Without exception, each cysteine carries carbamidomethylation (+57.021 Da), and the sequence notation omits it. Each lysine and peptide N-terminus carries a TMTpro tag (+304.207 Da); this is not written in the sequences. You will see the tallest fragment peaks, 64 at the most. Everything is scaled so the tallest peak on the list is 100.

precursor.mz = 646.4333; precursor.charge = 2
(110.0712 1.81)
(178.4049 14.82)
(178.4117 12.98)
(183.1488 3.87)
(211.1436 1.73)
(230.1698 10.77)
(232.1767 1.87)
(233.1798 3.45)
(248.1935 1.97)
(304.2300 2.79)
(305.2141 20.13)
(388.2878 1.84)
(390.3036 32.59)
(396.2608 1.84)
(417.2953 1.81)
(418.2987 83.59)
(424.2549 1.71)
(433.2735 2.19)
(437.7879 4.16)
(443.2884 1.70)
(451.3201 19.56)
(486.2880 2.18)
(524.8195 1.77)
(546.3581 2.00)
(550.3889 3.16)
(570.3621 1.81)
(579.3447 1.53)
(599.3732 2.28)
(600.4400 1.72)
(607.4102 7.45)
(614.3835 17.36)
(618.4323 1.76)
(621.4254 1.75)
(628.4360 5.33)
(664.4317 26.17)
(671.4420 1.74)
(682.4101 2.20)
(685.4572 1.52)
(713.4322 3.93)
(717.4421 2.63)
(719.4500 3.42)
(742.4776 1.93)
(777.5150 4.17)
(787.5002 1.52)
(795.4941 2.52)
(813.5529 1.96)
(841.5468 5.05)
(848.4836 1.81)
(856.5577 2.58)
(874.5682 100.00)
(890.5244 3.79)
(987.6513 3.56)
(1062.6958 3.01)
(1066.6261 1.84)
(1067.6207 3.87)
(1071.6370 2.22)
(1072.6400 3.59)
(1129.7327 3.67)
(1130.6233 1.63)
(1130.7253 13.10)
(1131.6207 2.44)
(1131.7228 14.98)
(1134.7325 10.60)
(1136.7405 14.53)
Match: IPIGGVK
How sure: high
Monoisotopic mass: 1290.8521 Da | Share of listed intensity explained: 62% | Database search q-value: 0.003 | From protein: E3 ubiquitin-protein ligase RBBP6 (RBBP6, Q7Z6E9) | Residues: 75-81 | Neutral mass: 1290.852 Da
Interpreted peaks: 183.1488 = int(PI-CO) | 211.1436 = int(PI) | 305.2141 = whole tag | 390.3036 = a1 | 418.2987 = b1 | 424.2549 = int(PIGGV) | 437.7879 = y6++ | 451.3201 = y1 | 550.3889 = y2 | 600.4400 = a3 | 607.4102 = y3 | 628.4360 = b3 | 664.4317 = y4 | 685.4572 = b4 | 742.4776 = b5 | 777.5150 = y5 | 813.5529 = a6 | 841.5468 = b6 | 874.5682 = y6

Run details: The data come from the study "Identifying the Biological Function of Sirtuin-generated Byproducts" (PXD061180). The sample was sourced from Homo sapiens. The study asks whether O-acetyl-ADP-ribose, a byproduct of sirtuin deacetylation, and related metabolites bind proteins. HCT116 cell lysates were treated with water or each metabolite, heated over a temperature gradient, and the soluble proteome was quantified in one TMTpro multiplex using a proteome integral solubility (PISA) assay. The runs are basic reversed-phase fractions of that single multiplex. Sample details: strain: HCT116; material: cell lysate; extract: soluble fraction after 48-58 °C heat gradient; multiplexed treatments: water control, O-acetyl-ADP-ribose, ADP-ribose, nicotinamide, NAD, AMP (1 mM each). Protease: trypsin. The peptide ions were fragmented by HCD; the mass spectrometer was Orbitrap Fusion Lumos.